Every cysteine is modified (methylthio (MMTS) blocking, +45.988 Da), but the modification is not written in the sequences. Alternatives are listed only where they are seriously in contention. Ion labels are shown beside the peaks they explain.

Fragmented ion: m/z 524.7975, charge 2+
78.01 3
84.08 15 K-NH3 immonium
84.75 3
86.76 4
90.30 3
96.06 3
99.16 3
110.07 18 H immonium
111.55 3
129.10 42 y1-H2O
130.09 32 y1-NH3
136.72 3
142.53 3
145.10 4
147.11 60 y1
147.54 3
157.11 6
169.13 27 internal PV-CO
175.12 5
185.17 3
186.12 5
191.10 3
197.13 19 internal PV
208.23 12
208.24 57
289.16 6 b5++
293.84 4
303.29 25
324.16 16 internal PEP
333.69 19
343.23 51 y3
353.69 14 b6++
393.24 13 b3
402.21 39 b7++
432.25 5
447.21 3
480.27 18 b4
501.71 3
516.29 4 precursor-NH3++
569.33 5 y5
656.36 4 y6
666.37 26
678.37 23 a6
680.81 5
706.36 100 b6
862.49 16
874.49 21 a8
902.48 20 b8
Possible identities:
1. RHVSPEPVK: firm, 99%
Chemical formula: C46H77N15O13 | Precursor error: -2.0 ppm | Intensity explained: 70% | Cleavages seen: 6 of 8 | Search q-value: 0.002 | Taxon: Mus musculus | Neutral mass: 1047.580 Da | Order not shown by the fragments: R1-V3

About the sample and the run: The biological source of the sample is Mus musculus. Sample conditions: strain: TSGFP trophoblast stem cell line; material: trophoblast stem cells; genotype: Tbl1x-3xFlag overexpression; treatment: PD0325901; dose: 3 µM; extract: anti-FLAG co-immunoprecipitation of nuclear extract, on-bead digest; method: Q Exactive HF. Proteins were digested with trypsin. Ion dissociation was performed by HCD.